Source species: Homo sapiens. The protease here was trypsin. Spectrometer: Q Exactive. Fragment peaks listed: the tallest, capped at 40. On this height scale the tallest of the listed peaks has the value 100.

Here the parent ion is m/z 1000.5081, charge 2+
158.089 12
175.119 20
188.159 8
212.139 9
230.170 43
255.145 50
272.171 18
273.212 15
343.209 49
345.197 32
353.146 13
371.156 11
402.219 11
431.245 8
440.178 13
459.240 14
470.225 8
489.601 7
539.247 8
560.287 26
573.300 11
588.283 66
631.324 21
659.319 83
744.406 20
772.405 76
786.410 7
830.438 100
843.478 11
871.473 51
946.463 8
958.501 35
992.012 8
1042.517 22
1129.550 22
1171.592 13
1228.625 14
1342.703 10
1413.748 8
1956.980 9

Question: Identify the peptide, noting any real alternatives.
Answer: (+229.16)-DGGEALVSPDGTVTEAPR
P(correct): 99%

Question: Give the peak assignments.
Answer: y1 = 175.119, whole tag = 230.170, y2-NH3 = 255.145, y2 = 272.171, y3 = 343.209, b1 = 345.197, int PDGT = 371.156, b2 = 402.219, a3 = 431.245, b3 = 459.240, int PDGTV = 470.225, a4 = 560.287, y5 = 573.300, b4 = 588.283, a5 = 631.324, b5 = 659.319, a6 = 744.406, b6 = 772.405, y8 = 830.438, a7 = 843.478, b7 = 871.473, b8 = 958.501, y10 = 1042.517, y11 = 1129.550, y12 = 1228.625

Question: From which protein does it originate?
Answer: Adenosylhomocysteinase 3 (AHCYL2, Q96HN2), residues 100 to 117.

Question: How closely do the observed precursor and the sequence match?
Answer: The calculated value is m/z 1000.5103, and the resulting error is -2.2 ppm.

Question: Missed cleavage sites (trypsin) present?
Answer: No missed cleavages.